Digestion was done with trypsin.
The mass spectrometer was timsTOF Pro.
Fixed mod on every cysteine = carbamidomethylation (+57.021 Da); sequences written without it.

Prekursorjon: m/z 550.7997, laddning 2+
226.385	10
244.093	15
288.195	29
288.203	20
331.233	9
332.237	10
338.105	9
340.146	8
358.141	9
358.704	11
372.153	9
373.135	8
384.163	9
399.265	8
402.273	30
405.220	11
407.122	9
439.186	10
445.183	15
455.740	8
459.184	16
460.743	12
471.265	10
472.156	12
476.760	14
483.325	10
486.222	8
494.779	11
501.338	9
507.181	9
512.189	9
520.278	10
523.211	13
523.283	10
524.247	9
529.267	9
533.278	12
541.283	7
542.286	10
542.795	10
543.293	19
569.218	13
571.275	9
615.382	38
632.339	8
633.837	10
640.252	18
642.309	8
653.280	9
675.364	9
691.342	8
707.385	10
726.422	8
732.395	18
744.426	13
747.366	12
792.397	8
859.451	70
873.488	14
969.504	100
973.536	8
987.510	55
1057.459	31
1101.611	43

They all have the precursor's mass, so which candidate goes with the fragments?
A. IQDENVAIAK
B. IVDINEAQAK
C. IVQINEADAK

IQDENVAIAK, option A. The b and y ion matches total 8 for A, 1 for B and 1 for C.

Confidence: 0.99
Fragment matches: 969.504: y9-H2O; 859.451: y8; 987.510: y9; 615.382: y6; 402.273: y4; 744.426: y7; 542.286: p-NH3^2+; 501.338: y5; 331.233: y3; 340.146: b3-NH3; 373.135: int(QDE); 486.222: b4